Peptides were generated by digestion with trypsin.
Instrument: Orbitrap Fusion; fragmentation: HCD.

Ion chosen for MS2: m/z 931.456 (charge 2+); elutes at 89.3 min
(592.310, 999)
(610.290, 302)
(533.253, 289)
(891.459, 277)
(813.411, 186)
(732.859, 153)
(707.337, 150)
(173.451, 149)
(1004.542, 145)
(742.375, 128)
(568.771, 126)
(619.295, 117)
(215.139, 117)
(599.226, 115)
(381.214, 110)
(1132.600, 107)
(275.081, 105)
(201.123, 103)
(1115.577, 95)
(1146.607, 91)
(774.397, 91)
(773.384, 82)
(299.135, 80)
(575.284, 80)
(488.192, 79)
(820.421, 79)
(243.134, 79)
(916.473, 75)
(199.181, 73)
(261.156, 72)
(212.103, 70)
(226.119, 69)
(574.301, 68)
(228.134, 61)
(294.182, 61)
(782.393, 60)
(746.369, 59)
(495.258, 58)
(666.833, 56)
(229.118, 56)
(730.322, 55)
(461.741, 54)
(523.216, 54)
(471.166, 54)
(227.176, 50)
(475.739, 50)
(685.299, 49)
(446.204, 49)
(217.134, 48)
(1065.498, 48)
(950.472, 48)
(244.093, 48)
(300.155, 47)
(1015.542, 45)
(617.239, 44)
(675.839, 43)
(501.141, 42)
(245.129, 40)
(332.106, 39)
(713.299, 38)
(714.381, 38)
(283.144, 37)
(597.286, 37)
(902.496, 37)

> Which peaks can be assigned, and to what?
294.182 = y2 +FK; 381.214 = y3 +S; 495.258 = y4 +N; 592.310 = y5 +P; 707.337 = y6 +D; 820.421 = y7 +L; 891.459 = y8 +A; 1004.542 = y9 +I; 1132.600 = y10 +Q; 243.134 = b2 +IE; 300.155 = b3 +G; 730.322 = b7; 574.301 = y5-H2O; 575.284 = y5-NH3; 1115.577 = y10-NH3; 713.299 = b7-NH3; 215.139 = a2; 201.123 = LD-CO internal; 212.103 = PN internal; 228.134 = VQ internal; 229.118 = LD internal; 244.093 = EGG internal; 275.081 = C(+57.02)N internal; 299.135 = PNS internal; 446.204 = PNSF internal

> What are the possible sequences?
- IEGGC(+57.02)NVQIALDPNSFK - confident, 99%

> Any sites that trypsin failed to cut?
None.

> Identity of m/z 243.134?
Ion: b2. m/z: 243.134. Corresponds to the first 2 residues (IE), charge 1+.

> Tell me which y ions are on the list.
y2, y3, y4, y5, y6, y7, y8, y9 and y10.

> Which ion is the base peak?
Ion: y5. m/z: 592.310. Corresponds to the last 5 residues (PNSFK), charge 1+.